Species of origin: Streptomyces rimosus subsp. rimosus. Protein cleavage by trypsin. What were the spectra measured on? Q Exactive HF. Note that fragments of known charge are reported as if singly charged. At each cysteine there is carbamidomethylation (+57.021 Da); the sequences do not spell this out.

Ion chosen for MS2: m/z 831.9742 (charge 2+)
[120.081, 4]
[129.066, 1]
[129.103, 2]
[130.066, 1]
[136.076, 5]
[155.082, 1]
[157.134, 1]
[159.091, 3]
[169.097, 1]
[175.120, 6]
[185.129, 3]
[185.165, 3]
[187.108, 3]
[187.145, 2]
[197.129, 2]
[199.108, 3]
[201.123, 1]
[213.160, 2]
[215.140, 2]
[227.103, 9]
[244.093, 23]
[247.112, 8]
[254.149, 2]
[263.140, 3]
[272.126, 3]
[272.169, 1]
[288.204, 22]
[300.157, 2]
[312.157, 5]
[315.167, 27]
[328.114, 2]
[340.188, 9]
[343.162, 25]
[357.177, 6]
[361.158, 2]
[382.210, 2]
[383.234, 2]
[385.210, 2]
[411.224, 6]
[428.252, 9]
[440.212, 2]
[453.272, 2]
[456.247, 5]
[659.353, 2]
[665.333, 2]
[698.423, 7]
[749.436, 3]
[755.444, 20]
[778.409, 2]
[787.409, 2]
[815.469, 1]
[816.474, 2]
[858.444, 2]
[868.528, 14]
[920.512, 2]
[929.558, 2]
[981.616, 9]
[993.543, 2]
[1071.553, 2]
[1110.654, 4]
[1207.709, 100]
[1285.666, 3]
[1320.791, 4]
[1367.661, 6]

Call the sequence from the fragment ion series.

The precursor ion (m/z 831.9742, charge 2+) has a neutral mass of 1661.934 Da.

For the y series, read from the C-terminus and start from water plus a proton (19.018):
y1 175.120: +156.102 = R
y2 288.204: +113.084 = L/I
y 698.423: +410.219 = a gap, left open
y 755.444: +57.021 = G
y 868.528: +113.084 = L/I
y 981.616: +113.088 = L/I
y 1110.654: +129.038 = E
y 1207.709: +97.055 = P
y 1320.791: +113.082 = L/I
From the final y ion to the whole peptide (MH+): 342.15 = a gap, left open

b series from the N-terminal end, starting value H+ (1.007):
b 129.066: +128.059 = a gap, perhaps Q, or A + G
b 244.093: +115.027 = D
b 343.162: +99.069 = V
b 456.247: +113.085 = L/I

Reading, N- to C-terminus: {128.059}DVLPELLG{410.219}LR (unresolved stretches are given as masses). L = Leu or Ile.

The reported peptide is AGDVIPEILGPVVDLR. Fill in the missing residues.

AG weighs 128.059, for the gap of 128.059.
PVVD weighs 410.217, for the gap of 410.219.
Calculated mass 1661.935 Da; observed 1661.934 Da.

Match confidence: firm
Annotated peaks: 129.066 is b2, 155.082 is int. GP, 175.120 is y1, 185.165 is int. VI-CO, 197.129 is int. PV, 199.108 is int. PE-CO, 213.160 is int. VI, 227.103 is int. PE, 244.093 is b3, 254.149 is int. GPV, 272.126 is int. GDV, 288.204 is y2, 315.167 is a4, 340.188 is int. IPE, 343.162 is b4, 385.210 is int. GDVI, 411.224 is int. PVVD, 428.252 is a5, 453.272 is int. IPEI, 456.247 is b5, 698.423 is y6, 755.444 is y7, 868.528 is y8, 981.616 is y9, 1110.654 is y10, 1207.709 is y11, 1320.791 is y12